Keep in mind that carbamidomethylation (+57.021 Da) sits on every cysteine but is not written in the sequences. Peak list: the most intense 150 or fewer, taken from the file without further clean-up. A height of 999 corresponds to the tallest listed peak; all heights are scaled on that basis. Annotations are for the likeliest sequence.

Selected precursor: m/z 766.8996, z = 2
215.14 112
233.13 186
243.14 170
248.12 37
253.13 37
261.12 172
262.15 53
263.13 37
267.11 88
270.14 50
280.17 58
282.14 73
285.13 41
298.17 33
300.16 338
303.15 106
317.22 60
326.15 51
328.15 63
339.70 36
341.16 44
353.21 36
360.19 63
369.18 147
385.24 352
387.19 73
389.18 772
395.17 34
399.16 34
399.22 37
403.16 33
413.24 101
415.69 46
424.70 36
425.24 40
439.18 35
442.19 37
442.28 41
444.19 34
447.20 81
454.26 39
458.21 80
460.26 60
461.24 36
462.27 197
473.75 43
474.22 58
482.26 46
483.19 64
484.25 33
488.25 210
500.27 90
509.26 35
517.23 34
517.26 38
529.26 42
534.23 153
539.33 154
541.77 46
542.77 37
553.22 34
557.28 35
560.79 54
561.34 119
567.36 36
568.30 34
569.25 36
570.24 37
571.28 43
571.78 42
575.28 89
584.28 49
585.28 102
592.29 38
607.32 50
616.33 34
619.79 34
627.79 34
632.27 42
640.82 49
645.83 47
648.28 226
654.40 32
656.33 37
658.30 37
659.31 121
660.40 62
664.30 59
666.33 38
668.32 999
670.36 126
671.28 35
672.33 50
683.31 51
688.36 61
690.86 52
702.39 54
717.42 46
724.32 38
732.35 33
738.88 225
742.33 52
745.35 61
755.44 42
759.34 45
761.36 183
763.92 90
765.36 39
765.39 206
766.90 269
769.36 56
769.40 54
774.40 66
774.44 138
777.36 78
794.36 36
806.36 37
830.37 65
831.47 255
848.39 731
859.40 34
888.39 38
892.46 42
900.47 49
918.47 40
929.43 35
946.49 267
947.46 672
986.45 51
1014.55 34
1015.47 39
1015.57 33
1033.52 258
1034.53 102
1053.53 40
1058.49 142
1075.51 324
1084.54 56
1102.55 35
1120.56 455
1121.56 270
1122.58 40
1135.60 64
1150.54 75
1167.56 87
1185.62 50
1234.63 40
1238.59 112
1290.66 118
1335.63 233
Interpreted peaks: {"262.15": "y2 +SR", "462.27": "y4 +SL", "561.34": "y5 +V", "660.40": "y6 +V", "717.42": "y7 +G", "774.44": "y8 +G", "831.47": "y9 +G", "946.49": "y10 +N(deam)", "473.75": "y10++", "1033.52": "y11 +S", "517.26": "y11++", "1120.56": "y12 +S", "560.79": "y12++", "1290.66": "y14 +GI", "645.83": "y14++", "243.14": "b2 +LE", "300.16": "b3 +G", "413.24": "b4 +I", "500.27": "b5 +S", "1102.55": "y12-H2O", "282.14": "b3-H2O", "482.26": "b5-H2O", "742.33": "b8-NH3", "1053.53": "b12-H2O", "215.14": "a2", "385.24": "a4", "766.90": "precursor++", "387.19": "EGIS internal", "1034.53": "y11 M+1", "1121.56": "y12 M+1"}
Assignment: LEGISSN(deam)GGGVVSLSR, probability 99%
Elemental formula: C63H109N19O25 | Calculated mass: 1531.7842 Da | Precursor error: +0.3 ppm | Intensity explained: 28% | Backbone bonds with an ion: 12 of 15 | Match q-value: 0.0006 | Measured neutral mass: 1531.785 Da

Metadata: The sample was taken from Arabidopsis thaliana. The sample: extract: IgG bead affinity purification, in-gel tryptic digest. The sample was digested using trypsin. The peptides were measured on maXis.